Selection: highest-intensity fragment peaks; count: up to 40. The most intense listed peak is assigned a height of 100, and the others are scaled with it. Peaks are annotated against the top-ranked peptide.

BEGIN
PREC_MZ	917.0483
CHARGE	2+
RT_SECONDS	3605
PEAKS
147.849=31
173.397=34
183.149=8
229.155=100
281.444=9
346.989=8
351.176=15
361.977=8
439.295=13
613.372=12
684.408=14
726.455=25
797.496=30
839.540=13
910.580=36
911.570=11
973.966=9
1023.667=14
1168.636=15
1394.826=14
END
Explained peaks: [(229.155, "y2"), (439.295, "y4"), (726.455, "b7"), (839.540, "b8"), (910.580, "b9"), (1023.667, "b10"), (1394.826, "b13"), (613.372, "int. PLFAAL")]
Ranked matches:
* LIPLFAALALQDQPLPL (90%)
Cleavages seen: 6 of 16
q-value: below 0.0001
From protein: dTDP-glucose 4,6-dehydratase (rffG1, A0A0D8FY04)
Taxon: Ferrimicrobium acidiphilum
Specificity: one end was not made by the enzyme

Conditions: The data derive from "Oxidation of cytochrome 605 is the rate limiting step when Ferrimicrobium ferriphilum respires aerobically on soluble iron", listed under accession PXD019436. The sample analysed here came from Ferrimicrobium acidiphilum DSM 19497. The sample: run type: fraction series; strain: DSM 19497; material: cells; fraction: basic reverse phase fraction 10. Cleaved with trypsin. Spectra were recorded on Orbitrap Fusion using HCD fragmentation.